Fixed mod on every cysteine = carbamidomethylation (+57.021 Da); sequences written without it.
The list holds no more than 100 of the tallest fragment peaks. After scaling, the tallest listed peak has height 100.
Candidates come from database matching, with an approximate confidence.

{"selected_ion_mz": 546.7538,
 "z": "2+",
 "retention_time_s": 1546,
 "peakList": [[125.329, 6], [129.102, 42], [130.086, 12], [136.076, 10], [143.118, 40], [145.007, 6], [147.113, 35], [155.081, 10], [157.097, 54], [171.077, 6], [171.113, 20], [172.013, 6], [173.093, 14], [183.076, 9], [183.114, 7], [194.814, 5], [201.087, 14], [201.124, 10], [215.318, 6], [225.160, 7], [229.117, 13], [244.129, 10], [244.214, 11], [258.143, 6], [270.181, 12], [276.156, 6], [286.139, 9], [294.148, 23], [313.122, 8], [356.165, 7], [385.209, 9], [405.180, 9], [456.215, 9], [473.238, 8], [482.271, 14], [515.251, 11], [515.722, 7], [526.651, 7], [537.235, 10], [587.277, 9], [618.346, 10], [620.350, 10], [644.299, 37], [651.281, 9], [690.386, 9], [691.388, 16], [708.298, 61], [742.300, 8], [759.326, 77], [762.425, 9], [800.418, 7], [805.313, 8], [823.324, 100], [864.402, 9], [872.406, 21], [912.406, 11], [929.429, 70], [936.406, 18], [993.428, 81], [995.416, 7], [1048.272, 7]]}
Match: VGLDGNNEM[Oxidation]K [99%]
PTMs: oxidation on M9
Chemical formula: C43H73N13O18S
Theoretical neutral mass: 1091.4917 Da
Precursor mass error: +1.2 ppm
Species: Entamoeba histolytica
Stretches of unproven order: N7-E8
Peak labels:
y7+: 823.324
y9+: 993.428
y7-CH4SO+: 759.326
y9-CH4SO+: 929.429
y6+: 708.298
b2+: 157.097
a2+: 129.102
int GL-CO: 143.118
y6-CH4SO+: 644.299
y1+: 147.113
y2+: 294.148
y8-CH4SO+: 872.406
int GL: 171.113
y8+: 936.406
int LD: 229.117
y1-NH3+: 130.086
b3+: 270.181
y4+: 537.235
int LD-CO: 201.124
b4+: 385.209
int GLD: 286.139
y5+: 651.281
y3-H2O+: 405.180
y5-CH4SO+: 587.277
y4-CH4SO+: 473.238
y7-H2O+: 805.313

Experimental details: Taxonomy: Entamoeba histolytica HM-1:IMSS. Experimental condition: strain: HM-1:IMSS; material: trophozoites; genotype: HA-EhRacM overexpression; treatment: DSP crosslinking; medium: BIS medium; extract: anti-HA co-immunoprecipitation eluate. Digestion of the proteins employed trypsin. Which instrument? Orbitrap Fusion Lumos.